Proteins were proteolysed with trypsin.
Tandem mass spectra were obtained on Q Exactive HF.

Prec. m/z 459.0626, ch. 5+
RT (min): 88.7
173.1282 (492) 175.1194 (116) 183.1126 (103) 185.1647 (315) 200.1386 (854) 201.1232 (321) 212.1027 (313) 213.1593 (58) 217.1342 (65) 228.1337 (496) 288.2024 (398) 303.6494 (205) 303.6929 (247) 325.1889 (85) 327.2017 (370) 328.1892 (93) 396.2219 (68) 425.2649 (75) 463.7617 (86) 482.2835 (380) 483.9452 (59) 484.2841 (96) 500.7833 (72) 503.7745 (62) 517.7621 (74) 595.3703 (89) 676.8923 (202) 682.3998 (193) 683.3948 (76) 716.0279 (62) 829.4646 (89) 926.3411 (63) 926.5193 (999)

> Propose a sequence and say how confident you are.
NIVIDLSSPNIAKPFSIGHLR
Confidence in the match: 0.99

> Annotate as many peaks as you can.
173.1282 int(LS-CO) | 175.1194 y1 | 183.1126 int(LS-H2O) | 185.1647 int(IV-CO) | 200.1386 a2 | 201.1232 int(LS) | 212.1027 int(PN) | 213.1593 int(IV) | 228.1337 b2 | 288.2024 y2 | 325.1889 int(PNI) | 327.2017 b3 | 396.2219 int(PNIA) | 425.2649 y3 | 463.7617 y8 2+ | 482.2835 y4 | 483.9452 y13 3+ | 484.2841 y13 3+ iso1 | 595.3703 y5 | 676.8923 y12 2+ | 682.3998 y6 | 683.3948 b13 2+ | 829.4646 y7 | 926.5193 y8

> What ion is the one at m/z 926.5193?
The signal at m/z 926.5193 is annotated y8: the last 8 residues (PFSIGHLR), charge 1+.